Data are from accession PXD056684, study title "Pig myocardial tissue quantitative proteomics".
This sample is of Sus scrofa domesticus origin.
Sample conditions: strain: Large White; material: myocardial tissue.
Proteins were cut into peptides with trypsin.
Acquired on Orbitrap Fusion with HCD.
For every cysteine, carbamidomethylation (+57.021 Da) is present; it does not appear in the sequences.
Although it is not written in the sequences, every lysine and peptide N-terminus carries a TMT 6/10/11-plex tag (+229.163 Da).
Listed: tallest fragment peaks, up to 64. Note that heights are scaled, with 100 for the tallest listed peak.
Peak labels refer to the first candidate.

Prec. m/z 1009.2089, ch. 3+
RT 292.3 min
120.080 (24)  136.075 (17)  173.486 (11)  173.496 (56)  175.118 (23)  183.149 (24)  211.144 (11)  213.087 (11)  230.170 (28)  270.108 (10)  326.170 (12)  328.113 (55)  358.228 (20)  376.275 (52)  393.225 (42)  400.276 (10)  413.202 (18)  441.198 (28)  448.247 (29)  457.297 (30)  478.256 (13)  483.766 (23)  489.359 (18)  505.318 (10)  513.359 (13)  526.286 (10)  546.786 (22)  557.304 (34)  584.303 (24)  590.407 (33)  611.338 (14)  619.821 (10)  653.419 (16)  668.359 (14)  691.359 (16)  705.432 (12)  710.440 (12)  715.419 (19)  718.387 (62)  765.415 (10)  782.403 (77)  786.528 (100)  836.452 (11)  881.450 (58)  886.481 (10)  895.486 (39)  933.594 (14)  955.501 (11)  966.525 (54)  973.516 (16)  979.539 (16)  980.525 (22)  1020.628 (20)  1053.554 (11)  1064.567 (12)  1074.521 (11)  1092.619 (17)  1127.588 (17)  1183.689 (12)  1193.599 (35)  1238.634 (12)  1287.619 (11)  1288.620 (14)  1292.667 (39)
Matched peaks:
175.118,y1
557.304,y5
1074.521,y10
691.359,y13^2+
358.228,b1
457.297,b2
653.419,b4
710.440,b5
979.539,b8
1092.619,b9
120.080,imm F
230.170,whole tag
Assignment: QVPVGPDGLPLLDGGPPLGPFTDGPLDR
How sure: probable
Modifications: only the fixed ones
Theoretical neutral mass: 3024.6123 Da
Share of listed intensity explained: 16%
Cleavages seen: 10 of 27
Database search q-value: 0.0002
Stretches of unproven order: P3-V4, P6-G8, P10-G15, P16-L18, G19-D23, G24-D27
Further peaks fit a co-eluting peptide: YFAGNLASGGAAGATSLCFVYPLDFAR (3+), giving y3 393.225, b3 611.338, b4 668.359, y6 718.387, b5 782.403, y7 881.450, b6 895.486, b7 966.525, y8 980.525, b8 1053.554, y9 1127.588, b11 1238.634, y10 1287.619